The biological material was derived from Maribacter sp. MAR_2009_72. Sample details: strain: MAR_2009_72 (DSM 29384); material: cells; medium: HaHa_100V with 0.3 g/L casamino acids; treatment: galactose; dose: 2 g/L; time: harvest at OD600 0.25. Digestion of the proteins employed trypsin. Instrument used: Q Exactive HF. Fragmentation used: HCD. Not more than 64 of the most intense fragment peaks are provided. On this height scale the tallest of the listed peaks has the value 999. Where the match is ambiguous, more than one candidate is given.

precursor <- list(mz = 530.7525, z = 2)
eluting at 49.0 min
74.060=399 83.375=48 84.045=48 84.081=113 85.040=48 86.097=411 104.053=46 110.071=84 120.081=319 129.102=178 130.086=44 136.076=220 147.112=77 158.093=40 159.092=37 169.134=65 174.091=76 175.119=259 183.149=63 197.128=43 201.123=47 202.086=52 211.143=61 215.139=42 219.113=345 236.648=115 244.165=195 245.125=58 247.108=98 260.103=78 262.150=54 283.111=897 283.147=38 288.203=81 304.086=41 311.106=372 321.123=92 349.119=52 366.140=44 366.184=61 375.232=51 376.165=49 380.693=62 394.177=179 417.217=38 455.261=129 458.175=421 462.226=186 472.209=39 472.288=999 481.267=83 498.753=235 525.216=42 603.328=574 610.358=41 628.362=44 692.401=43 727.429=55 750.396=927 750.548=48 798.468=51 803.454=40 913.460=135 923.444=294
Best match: M(ox)YFMPLSR 0.70; M(ox)YFMPISR 0.25
Interpreted peaks for the leading candidate: imm L/I (86.097); imm M (104.053); imm F (120.081); imm Y (136.076); y1-17 (158.093); y1 (175.119); internal PL-28 (183.149); internal LS (201.123); internal PL (211.143); y4^2+ (236.648); y2-17 (245.125); b2-64 (247.108); y2 (262.150); a2 (283.111); b2 (311.106); y3 (375.232); b3-64 (394.177); y4-17 (455.261); b3 (458.175); y4 (472.288); precursor-64^2+ (498.753); b4-64 (525.216); y5 (603.328); y6 (750.396); y7 (913.460)